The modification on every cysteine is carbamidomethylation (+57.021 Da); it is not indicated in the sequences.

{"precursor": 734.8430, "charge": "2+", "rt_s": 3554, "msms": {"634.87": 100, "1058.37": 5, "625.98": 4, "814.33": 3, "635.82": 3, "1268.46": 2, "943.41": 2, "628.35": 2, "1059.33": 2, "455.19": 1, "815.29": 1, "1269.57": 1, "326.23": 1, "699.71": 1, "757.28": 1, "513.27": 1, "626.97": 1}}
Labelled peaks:
y11^2	634.87
y9	1058.37
y11-H2O^2	625.98
y7	814.33
y11	1268.46
y8	943.41
y5	628.35
y9 iso1	1059.33
y7 iso1	815.29
y11 iso1	1269.57
y4	513.27
Sequence: SIPLDEGEDEAQR[+10.0083]
Conf.: 99%
Competing matches: none in contention
Modified residues: a heavy SILAC label on R13
Chemical formula: C53[13C]6H95N13[15N]4O26
Calculated mass: 1467.6717 Da
Error: -0.2 ppm
Bonds covered: 6 of 12
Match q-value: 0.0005
Organism: Homo sapiens
Precursor neutral mass: 1467.671 Da

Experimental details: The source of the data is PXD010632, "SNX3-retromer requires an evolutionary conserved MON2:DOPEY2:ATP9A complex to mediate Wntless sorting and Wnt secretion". The sample was obtained from Homo sapiens. Digestion: trypsin. The fragmentation method was CID, and the measurements were made on LTQ Orbitrap Velos. The fragment scans are low resolution (about ±0.5 m/z).